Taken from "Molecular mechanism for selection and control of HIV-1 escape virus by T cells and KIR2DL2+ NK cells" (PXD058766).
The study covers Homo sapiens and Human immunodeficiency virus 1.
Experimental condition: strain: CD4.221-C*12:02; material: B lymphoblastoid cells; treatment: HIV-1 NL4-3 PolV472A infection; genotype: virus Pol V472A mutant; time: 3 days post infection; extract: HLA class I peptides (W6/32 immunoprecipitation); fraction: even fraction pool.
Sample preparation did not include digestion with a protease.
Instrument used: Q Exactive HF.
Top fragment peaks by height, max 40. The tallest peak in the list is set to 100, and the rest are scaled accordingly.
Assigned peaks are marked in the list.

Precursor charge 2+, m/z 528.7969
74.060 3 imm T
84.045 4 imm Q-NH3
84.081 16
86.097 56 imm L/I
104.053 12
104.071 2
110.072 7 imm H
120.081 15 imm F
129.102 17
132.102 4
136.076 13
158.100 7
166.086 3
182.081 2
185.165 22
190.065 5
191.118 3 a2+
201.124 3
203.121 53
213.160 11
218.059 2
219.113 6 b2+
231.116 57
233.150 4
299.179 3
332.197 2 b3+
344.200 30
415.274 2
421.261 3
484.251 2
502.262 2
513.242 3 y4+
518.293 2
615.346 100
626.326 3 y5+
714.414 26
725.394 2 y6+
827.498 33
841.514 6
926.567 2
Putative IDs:
1) FAIVITQQH	probable, 95%
Modified residues: none
Chemical formula: C49H77N13O13
Share of listed intensity explained: 19%
Cleavages seen: 4 of 8
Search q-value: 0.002
Taxon: Homo sapiens
Observed mass: 1055.579 Da
Likely interfering peptide: MVIVPTREL, charge 2, m/z 529.31; its peaks: y1+ 132.102, b2+ 231.116, b3+ 344.200, y4+ 518.293, y5+ 615.346, y6+ 714.414, y7+ 827.498, y8+ 926.567